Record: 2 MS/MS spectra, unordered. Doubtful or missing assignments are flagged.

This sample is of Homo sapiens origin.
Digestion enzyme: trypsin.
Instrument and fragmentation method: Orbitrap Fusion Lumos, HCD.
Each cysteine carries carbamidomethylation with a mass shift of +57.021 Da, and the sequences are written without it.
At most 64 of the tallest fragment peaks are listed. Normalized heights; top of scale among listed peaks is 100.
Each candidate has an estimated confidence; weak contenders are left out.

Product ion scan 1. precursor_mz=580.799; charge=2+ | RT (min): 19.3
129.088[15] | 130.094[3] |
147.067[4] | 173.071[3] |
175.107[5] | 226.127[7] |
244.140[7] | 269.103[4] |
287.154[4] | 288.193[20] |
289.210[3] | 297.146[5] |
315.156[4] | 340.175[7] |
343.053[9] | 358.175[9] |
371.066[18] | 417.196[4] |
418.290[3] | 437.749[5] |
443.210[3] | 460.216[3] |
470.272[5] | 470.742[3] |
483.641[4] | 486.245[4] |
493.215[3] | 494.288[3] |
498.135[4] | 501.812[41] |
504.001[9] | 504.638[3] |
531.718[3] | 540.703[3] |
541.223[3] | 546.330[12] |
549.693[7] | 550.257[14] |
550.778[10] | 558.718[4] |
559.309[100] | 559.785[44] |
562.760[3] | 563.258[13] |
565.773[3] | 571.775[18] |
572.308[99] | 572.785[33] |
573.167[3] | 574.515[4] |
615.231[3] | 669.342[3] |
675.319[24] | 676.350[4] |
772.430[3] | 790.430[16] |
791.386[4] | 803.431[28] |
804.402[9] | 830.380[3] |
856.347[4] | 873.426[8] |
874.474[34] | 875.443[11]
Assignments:
y2	288.19
y5	675.32
y6	803.43
y7	874.47
y7++	437.75
b3	358.18
b7	873.43
b3-H2O	340.18
b7-NH3	856.35
parent-H2O++	571.78
parent-NH3++	572.31
Match: [+43.0058]-DKAKEEELR (confidence 75%); or DK[+43.0058]AKEEELR (confidence 5%)
Localization is not certain.

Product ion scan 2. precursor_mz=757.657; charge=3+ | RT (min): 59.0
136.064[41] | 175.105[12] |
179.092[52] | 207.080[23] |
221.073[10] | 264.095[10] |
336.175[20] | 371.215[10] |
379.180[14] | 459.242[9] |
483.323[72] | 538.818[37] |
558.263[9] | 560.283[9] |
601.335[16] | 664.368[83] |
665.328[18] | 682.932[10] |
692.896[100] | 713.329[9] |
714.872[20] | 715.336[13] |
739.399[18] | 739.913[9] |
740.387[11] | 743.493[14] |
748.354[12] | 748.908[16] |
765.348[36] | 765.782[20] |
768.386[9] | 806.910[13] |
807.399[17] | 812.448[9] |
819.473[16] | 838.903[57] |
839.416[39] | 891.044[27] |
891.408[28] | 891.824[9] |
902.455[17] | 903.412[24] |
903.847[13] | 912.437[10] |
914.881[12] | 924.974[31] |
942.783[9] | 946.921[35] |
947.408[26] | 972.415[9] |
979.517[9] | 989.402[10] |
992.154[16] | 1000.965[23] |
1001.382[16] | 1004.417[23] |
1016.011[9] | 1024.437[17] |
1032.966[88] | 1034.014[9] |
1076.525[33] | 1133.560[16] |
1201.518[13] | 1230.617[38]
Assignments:
y4	558.26
y10	1201.52
y13++	765.35
y14++	838.90
y15++	903.41
y16++	946.92
y17++	1004.42
y18++	1032.97
b1	207.08
b2	264.10
y18-NH3++	1024.44
y14++ M+1	839.42
y16++ M+1	947.41
Match: [+43.0058]-YGDSEFTVQSTTGHCVHM[+15.9949]R (confidence 30%)